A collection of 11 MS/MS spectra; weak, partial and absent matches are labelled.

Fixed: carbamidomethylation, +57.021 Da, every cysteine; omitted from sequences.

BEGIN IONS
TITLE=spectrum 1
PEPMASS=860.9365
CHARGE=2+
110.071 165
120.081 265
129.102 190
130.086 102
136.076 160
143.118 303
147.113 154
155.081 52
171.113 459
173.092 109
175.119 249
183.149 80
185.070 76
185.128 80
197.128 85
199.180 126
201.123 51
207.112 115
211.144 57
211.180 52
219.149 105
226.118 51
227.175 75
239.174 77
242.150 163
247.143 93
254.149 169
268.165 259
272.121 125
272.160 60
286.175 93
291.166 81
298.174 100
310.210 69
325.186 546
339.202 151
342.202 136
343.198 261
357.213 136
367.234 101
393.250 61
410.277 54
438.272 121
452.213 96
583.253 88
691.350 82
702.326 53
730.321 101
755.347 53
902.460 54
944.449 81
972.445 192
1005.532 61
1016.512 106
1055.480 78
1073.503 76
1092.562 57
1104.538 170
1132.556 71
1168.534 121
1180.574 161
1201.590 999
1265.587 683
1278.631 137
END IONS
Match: AVATLPPEQM[Oxidation]FELMK 65%; AVATLPPEQMFELM[Oxidation]K 35%
The doubt is over which residue is modified.
Observed mass: 1719.858 Da
Assigned peaks (top candidate): imm(F) (120.081) | y1-H2O (129.102) | y1-NH3 (130.086) | a2 (143.118) | y1 (147.113) | internal-AT-H2O (155.081) | b2 (171.113) | internal-AT (173.092) | internal-LP-CO (183.149) | internal-LP (211.144) | b3 (242.150) | internal-VAT-H2O (254.149) | internal-ATL-H2O (268.165) | internal-VAT (272.160) | internal-ATL (286.175) | b4-H2O (325.186) | b4 (343.198) | b5-H2O (438.272) | internal-PPEQ (452.213) | y9-CH4SO (1104.538) | y9 (1168.534) | b11 (1201.590) | y10 (1265.587)

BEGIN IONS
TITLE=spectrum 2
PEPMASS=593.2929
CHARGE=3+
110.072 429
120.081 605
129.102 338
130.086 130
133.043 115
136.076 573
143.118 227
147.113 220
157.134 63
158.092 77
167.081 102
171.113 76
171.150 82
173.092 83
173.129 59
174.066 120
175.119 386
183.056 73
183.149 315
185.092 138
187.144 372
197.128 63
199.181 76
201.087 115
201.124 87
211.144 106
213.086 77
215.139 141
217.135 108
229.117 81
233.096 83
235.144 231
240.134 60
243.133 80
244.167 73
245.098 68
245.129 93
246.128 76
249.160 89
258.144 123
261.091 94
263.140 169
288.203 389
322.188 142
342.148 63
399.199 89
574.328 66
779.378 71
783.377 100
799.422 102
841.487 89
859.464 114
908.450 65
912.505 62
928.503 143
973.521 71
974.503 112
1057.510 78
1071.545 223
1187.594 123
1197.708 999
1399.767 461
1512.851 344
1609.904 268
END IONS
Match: EMVVYVEETVSLHDK 90%
PTMs: none
Chemical formula: C78H124N18O27S
Error: -2.0 ppm
Intensity explained: 19%
Bond coverage: 4 of 14
Observed mass: 1776.857 Da
Assigned peaks: imm(H) (110.072) | y1-H2O (129.102) | y1-NH3 (130.086) | imm(Y) (136.076) | y1 (147.113) | a2 (233.096) | b2 (261.091) | b3-H2O (342.148) | y3 (399.199) | y9 (1057.510)

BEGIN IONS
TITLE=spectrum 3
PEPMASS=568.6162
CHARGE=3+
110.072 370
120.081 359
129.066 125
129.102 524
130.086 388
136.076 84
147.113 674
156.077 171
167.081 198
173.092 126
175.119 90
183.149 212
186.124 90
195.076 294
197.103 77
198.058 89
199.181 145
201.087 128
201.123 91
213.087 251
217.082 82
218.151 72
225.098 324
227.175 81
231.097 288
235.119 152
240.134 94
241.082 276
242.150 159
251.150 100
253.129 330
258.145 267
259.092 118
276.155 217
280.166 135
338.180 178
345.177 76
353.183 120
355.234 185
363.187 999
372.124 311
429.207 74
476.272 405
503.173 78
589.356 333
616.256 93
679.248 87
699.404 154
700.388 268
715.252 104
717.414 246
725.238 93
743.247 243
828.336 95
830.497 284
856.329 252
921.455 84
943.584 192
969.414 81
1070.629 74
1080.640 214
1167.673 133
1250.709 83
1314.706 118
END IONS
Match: EEMM[Oxidation]SHLIQLISEK 98%
PTMs: oxidation on M4
Chemical formula: C72H122N18O25S2
Error: -0.1 ppm
Intensity explained: 71%
Bond coverage: 12 of 13
Observed mass: 1702.827 Da
Assigned peaks: imm(H) (110.072) | y1-H2O (129.102) | y1-NH3 (130.086) | y1 (147.113) | y3-H2O^2+ (173.092) | internal-SH-CO (197.103) | internal-LI-CO (199.181) | internal-IS (201.123) | internal-SE (217.082) | internal-SH (225.098) | internal-LI (227.175) | a2 (231.097) | b2-H2O (241.082) | internal-IQ (242.150) | internal-HL (251.150) | y2-H2O (258.145) | b2 (259.092) | y2 (276.155) | internal-SHL (338.180) | y3-H2O (345.177) | internal-LIQ (355.234) | y3 (363.187) | b3-H2O (372.124) | y4 (476.272) | internal-MM[Oxidation]SH (503.173) | y5 (589.356) | y6-H2O (699.404) | y6-NH3 (700.388) | y6 (717.414) | b6-H2O (743.247) | y7 (830.497) | b7-H2O (856.329) | y8 (943.584) | b8-H2O (969.414) | y9 (1080.640) | y10 (1167.673) | y11-CH4SO (1250.709) | y11 (1314.706)

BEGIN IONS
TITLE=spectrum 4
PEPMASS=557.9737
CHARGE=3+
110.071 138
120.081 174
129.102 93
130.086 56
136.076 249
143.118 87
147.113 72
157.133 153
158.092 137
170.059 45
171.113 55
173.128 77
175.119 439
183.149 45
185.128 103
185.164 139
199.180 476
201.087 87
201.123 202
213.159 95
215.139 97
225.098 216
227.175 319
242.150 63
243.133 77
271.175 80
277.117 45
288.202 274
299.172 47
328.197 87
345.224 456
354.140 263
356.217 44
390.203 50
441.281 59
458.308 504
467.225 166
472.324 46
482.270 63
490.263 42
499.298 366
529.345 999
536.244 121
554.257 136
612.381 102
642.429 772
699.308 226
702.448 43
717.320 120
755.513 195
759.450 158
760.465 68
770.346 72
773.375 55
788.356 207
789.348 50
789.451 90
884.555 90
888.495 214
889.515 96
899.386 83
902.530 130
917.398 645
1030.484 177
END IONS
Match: SHELSYAEILALGLR 99%
PTMs: none
Chemical formula: C75H122N20O23
Error: +0.1 ppm
Intensity explained: 79%
Bond coverage: 13 of 14
Observed mass: 1670.899 Da
Assigned peaks: imm(H) (110.071) | imm(Y) (136.076) | internal-LG-CO (143.118) | internal-LA-CO (157.133) | y1-NH3 (158.092) | internal-LG (171.113) | internal-LS-CO (173.128) | y1 (175.119) | internal-LA (185.128) | internal-IL-CO (199.180) | internal-AE (201.087) | internal-LS (201.123) | internal-EL-CO (215.139) | b2 (225.098) | internal-IL (227.175) | internal-ALG (242.150) | internal-EL (243.133) | y2-NH3 (271.175) | y2 (288.202) | y3-NH3 (328.197) | y3 (345.224) | b3 (354.140) | internal-EIL (356.217) | y4-NH3 (441.281) | y4 (458.308) | b4 (467.225) | y5 (529.345) | b5-H2O (536.244) | b5 (554.257) | y6 (642.429) | b6-H2O (699.308) | b6 (717.320) | y7 (755.513) | b7-H2O (770.346) | b7 (788.356) | y8 (884.555) | b8-H2O (899.386) | b8 (917.398) | b9 (1030.484)

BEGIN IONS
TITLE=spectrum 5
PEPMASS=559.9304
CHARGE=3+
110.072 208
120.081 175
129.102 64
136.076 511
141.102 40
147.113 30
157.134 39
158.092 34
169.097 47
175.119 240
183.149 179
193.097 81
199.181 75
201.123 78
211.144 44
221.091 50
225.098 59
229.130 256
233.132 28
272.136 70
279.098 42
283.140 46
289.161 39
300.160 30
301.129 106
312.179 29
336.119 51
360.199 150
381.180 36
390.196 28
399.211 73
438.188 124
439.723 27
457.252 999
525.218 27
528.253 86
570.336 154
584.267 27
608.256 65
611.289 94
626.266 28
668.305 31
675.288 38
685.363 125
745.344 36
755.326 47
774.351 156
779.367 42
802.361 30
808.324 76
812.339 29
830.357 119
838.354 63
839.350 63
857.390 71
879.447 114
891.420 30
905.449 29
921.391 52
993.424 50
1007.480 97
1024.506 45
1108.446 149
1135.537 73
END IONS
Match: YHHSTFGYDIPANR 99%
PTMs: none
Chemical formula: C76H104N22O22
Error: -0.1 ppm
Intensity explained: 72%
Bond coverage: 12 of 13
Observed mass: 1676.769 Da
Assigned peaks: imm(H) (110.072) | imm(F) (120.081) | imm(Y) (136.076) | internal-PA-CO (141.102) | y1-NH3 (158.092) | internal-PA (169.097) | y1 (175.119) | internal-IP-CO (183.149) | internal-GY-CO (193.097) | internal-IP (211.144) | internal-GY (221.091) | internal-HS (225.098) | y4^2+ (229.130) | y2-NH3 (272.136) | internal-YD (279.098) | internal-PAN (283.140) | y2 (289.161) | b2 (301.129) | internal-GYD (336.119) | y3 (360.199) | b3 (438.188) | y4 (457.252) | b4 (525.218) | y5 (570.336) | b5-H2O (608.256) | b5 (626.266) | y6 (685.363) | b6-H2O (755.326) | a7 (802.361) | b7-H2O (812.339) | b7 (830.357) | y8 (905.449) | b8 (993.424) | b9 (1108.446)

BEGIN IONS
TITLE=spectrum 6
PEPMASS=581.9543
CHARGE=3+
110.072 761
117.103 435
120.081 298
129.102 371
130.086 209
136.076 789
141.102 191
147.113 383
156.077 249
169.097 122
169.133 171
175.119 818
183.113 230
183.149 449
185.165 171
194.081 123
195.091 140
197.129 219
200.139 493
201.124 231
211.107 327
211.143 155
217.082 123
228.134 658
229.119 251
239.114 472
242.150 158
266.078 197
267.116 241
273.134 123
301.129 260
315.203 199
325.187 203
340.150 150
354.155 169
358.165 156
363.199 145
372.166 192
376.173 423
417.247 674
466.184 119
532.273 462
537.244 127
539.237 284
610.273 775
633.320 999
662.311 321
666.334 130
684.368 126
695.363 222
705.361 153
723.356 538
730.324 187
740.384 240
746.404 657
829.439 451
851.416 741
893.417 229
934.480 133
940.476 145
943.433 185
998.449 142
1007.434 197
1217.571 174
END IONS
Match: THHYALQM[Oxidation]LTDIER 99%
PTMs: oxidation on M8
Chemical formula: C75H118N22O24S
Error: +0.0 ppm
Intensity explained: 54%
Bond coverage: 11 of 13
Observed mass: 1742.841 Da
Assigned peaks: imm(H) (110.072) | imm(Y) (136.076) | y1 (175.119) | internal-DI-CO (201.124) | internal-TD (217.082) | internal-DI (229.119) | b2 (239.114) | internal-LQ (242.150) | internal-HY-CO (273.134) | internal-HY (301.129) | b3-H2O (358.165) | internal-HYA (372.166) | b3 (376.173) | y3 (417.247) | y4 (532.273) | b4 (539.237) | b5 (610.273) | y5 (633.320) | a6 (695.363) | b6 (723.356) | y6 (746.404) | y7-CH4SO (829.439) | b7 (851.416) | b8 (998.449)

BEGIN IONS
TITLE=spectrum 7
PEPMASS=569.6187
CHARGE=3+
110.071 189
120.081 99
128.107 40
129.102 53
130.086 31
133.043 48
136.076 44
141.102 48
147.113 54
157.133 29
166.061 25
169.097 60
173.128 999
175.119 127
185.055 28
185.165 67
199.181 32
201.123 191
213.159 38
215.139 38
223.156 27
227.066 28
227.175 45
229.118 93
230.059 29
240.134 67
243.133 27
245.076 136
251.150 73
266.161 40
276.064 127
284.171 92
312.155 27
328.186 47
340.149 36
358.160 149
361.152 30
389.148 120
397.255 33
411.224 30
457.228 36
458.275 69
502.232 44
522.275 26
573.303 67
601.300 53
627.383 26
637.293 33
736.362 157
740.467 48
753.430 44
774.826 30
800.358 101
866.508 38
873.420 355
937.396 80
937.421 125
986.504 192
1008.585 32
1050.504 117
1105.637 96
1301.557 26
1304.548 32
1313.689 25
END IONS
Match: SLEDLVLHYDM[Oxidation]TVR 99%
PTMs: oxidation on M11
Chemical formula: C74H119N19O25S
Error: -0.1 ppm
Intensity explained: 57%
Bond coverage: 7 of 13
Observed mass: 1705.834 Da
Assigned peaks: imm(H) (110.071) | imm(Y) (136.076) | a2 (173.128) | y1 (175.119) | b2 (201.123) | b3-H2O (312.155) | internal-DLV (328.186) | internal-LED-H2O (340.149) | internal-LED (358.160) | internal-EDLV (457.228) | y4-CH4SO (458.275) | y4 (522.275) | y5 (637.293) | y6-CH4SO (736.362) | y6 (800.358) | y7-CH4SO (873.420) | y7 (937.421) | y8-CH4SO (986.504) | y8 (1050.504) | y11-CH4SO (1313.689)

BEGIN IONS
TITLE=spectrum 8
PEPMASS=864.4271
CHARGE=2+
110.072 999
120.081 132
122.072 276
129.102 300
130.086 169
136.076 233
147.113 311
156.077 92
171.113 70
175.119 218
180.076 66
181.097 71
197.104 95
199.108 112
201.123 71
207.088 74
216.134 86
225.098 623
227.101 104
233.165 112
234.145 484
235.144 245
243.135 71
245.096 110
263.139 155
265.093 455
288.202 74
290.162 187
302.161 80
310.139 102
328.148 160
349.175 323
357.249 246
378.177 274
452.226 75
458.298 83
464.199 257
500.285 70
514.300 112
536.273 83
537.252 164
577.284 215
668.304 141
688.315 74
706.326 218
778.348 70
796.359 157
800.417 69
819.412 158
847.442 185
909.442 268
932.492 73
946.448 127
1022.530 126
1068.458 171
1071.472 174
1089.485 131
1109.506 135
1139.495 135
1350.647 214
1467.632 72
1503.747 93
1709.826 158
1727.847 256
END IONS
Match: HSLNTDQLIEIDDSK 99%
PTMs: none
Chemical formula: C72H118N20O29
Error: +1.3 ppm
Intensity explained: 51%
Bond coverage: 11 of 14
Observed mass: 1726.840 Da
Assigned peaks: imm(H) (110.072) | y1-H2O (129.102) | y1-NH3 (130.086) | y1 (147.113) | a2 (197.104) | internal-SL (201.123) | b2-H2O (207.088) | y2-H2O (216.134) | b2 (225.098) | y2 (234.145) | internal-IE (243.135) | y3 (349.175) | b4 (452.226) | y4 (464.199) | y5 (577.284) | b6 (668.304) | y6-H2O (688.315) | y6 (706.326) | b7-H2O (778.348) | b7 (796.359) | y7 (819.412) | b8 (909.442) | y8 (932.492) | b9 (1022.530) | y13 (1503.747) | prec (1727.847)

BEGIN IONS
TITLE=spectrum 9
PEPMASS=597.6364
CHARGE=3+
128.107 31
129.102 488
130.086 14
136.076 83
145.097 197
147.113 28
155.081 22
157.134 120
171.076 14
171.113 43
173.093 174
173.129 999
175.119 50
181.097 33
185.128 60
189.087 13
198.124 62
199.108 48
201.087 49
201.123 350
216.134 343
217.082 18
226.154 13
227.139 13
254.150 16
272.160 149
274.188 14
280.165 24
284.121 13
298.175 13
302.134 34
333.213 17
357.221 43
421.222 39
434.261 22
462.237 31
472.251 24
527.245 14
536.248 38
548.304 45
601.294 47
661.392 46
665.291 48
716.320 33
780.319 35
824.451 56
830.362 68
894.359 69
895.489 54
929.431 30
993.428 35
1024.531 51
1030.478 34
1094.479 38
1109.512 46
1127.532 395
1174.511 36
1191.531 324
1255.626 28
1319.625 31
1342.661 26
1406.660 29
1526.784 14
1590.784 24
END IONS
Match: SLAISKPTVNDEDM[Oxidation]VR 99%
PTMs: oxidation on M14
Chemical formula: C74H127N21O28S
Error: -0.4 ppm
Intensity explained: 70%
Bond coverage: 14 of 15
Observed mass: 1789.887 Da
Assigned peaks: internal-LA-CO (157.134) | internal-PT-CO (171.113) | a2 (173.129) | y1 (175.119) | internal-PT-H2O (181.097) | internal-LA (185.128) | internal-SK-H2O (198.124) | internal-PT (199.108) | b2 (201.123) | internal-SK (216.134) | internal-KP (226.154) | b3-H2O (254.150) | b3 (272.160) | y2 (274.188) | internal-PTV-H2O (280.165) | internal-PTV (298.175) | y3 (421.222) | y4-CH4SO (472.251) | internal-PTVND (527.245) | y4 (536.248) | y5-CH4SO (601.294) | y5 (665.291) | y6-CH4SO (716.320) | y6 (780.319) | y7-CH4SO (830.362) | y7 (894.359) | y8-CH4SO (929.431) | y8 (993.428) | y9-CH4SO (1030.478) | y9 (1094.479) | y10-CH4SO (1127.532) | y10-NH3 (1174.511) | y10 (1191.531) | y11-CH4SO (1255.626) | y11 (1319.625) | y12-CH4SO (1342.661) | y12 (1406.660) | y14-CH4SO (1526.784) | y14 (1590.784)

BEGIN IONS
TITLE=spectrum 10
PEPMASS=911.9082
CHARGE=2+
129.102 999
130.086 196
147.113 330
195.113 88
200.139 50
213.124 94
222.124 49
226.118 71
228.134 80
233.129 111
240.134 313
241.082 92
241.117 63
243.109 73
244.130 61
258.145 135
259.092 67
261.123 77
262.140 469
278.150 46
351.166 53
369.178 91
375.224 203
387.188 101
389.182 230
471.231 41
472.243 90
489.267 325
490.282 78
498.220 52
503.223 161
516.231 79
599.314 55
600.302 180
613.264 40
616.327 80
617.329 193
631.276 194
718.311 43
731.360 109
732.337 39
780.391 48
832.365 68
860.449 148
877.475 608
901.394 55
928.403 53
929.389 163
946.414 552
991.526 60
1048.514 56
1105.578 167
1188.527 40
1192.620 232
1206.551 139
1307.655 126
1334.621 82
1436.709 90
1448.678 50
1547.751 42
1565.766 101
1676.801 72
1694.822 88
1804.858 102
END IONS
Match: KEEEDSGGNPYQNLDK 99%
PTMs: none
Chemical formula: C75H115N21O32
Error: +0.1 ppm
Intensity explained: 49%
Bond coverage: 10 of 15
Observed mass: 1821.802 Da
Assigned peaks: y1-H2O (129.102) | y1-NH3 (130.086) | y1 (147.113) | b2-H2O (240.134) | b2-NH3 (241.117) | y2-H2O (244.130) | b2 (258.145) | y2 (262.140) | b3-H2O (369.178) | y3 (375.224) | b3 (387.188) | internal-PYQ (389.182) | y4-NH3 (472.243) | y4 (489.267) | b4-H2O (498.220) | internal-NPYQ (503.223) | b4 (516.231) | y5-H2O (599.314) | y5-NH3 (600.302) | y5 (617.329) | y6 (780.391) | y9 (1048.514)

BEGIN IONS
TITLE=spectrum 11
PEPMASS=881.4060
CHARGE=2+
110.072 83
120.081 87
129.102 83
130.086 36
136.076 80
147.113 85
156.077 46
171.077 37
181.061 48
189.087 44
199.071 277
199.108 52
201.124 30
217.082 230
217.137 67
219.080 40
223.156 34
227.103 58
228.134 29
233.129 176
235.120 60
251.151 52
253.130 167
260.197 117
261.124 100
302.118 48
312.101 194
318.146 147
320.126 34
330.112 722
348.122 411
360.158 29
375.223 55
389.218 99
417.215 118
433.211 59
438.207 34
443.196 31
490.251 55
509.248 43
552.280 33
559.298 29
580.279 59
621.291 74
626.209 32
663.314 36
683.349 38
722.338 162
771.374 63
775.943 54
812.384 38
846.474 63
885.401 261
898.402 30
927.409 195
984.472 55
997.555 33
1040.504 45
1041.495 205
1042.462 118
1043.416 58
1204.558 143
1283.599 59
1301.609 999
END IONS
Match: ESMLPYGVYTMDDLK 99%
PTMs: none
Chemical formula: C78H120N16O26S2
Error: -1.5 ppm
Intensity explained: 69%
Bond coverage: 13 of 14
Observed mass: 1760.797 Da
Assigned peaks: y1-H2O (129.102) | y1-NH3 (130.086) | imm(Y) (136.076) | y1 (147.113) | a2 (189.087) | b2-H2O (199.071) | b2 (217.082) | internal-SM (219.080) | internal-PY-CO (233.129) | y2 (260.197) | internal-PY (261.124) | internal-PYG (318.146) | a3 (320.126) | b3-H2O (330.112) | b3 (348.122) | y3 (375.223) | internal-PYGV (417.215) | b4-H2O (443.196) | y4 (490.251) | internal-PYGVY (580.279) | y5 (621.291) | y6 (722.338) | y7 (885.401) | y8 (984.472) | y9 (1041.495) | y10 (1204.558) | y11-H2O (1283.599) | y11 (1301.609)

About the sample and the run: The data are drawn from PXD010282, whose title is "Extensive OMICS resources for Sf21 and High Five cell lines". The study covers Spodoptera frugiperda and Trichoplusia ni. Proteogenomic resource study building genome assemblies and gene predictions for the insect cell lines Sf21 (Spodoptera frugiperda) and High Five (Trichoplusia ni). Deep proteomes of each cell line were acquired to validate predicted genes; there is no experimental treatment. Enzyme used for proteolysis: trypsin. Note that fragments of known charge are reported as if singly charged.